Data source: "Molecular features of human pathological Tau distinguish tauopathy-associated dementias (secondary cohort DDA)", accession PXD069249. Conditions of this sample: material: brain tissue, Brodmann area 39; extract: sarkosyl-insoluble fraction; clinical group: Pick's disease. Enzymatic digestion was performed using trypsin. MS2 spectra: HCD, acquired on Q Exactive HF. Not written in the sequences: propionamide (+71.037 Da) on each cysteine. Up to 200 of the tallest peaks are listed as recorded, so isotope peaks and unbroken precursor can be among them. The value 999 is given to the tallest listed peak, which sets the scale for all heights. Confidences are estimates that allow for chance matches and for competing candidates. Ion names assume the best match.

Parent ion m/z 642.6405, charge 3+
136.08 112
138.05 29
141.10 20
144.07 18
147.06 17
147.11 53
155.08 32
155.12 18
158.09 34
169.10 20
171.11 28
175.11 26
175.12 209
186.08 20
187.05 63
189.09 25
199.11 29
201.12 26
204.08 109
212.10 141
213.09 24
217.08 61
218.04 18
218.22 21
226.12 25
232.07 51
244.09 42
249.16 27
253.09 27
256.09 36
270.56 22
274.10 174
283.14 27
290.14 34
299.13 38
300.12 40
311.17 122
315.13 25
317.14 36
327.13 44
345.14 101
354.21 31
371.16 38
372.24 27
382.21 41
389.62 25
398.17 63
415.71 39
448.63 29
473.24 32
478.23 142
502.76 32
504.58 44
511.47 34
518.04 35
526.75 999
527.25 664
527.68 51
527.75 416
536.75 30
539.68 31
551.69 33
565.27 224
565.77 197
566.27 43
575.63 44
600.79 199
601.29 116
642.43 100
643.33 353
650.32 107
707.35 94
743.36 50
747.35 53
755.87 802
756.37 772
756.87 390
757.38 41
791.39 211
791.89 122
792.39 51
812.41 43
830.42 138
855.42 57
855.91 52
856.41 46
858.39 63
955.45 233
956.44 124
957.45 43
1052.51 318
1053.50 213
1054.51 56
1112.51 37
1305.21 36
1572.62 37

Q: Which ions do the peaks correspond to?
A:
* 175.12 = y1+ +R
* 290.14 = y2+ +N[Deamidated]
* 830.42 = y9+
* 415.71 = y9++
* 565.27 = y12++ +PSD
* 600.79 = y13++ +A
* 650.32 = y14++ +V
* 707.35 = y15++ +N
* 755.87 = y16++ +P
* 791.39 = y17++ +A
* 855.42 = y19++ +GA
* 217.08 = b2+ +TD
* 274.10 = b3+ +G
* 345.14 = b4+ +A
* 158.09 = y1-NH3+
* 1112.51 = y12-NH3+
* 747.35 = y16-NH3++
* 256.09 = b3-H2O+
* 327.13 = b4-H2O+
* 398.17 = b5-H2O+
* 189.09 = a2+
* 317.14 = a4+
* 141.10 = internal AP-CO
* 169.10 = internal AP
* 171.11 = internal VA
* 212.10 = internal PN
* 244.09 = internal DGA
* 300.12 = internal PSD
* 311.17 = internal PNV
* 315.13 = internal DGAA
* 371.16 = internal APSD
* 382.21 = internal APNV
* 565.77 = y12++ 13C
* 566.27 = y12++ 13C2
* 601.29 = y13++ 13C
* 756.37 = y16++ 13C
* 756.87 = y16++ 13C2
* 757.38 = y16++ 13C3
* 791.89 = y17++ 13C
* 792.39 = y17++ 13C2

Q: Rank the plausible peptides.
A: TDGAAPNVAPSDVGGGGGRN[Deamidated]R
Certainty: confident

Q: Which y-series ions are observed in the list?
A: y1, y2, y9, y12, y13, y14, y15, y16, y17 and y19.

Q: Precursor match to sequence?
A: Calculated m/z 642.6402 implies an error of +0.5 ppm.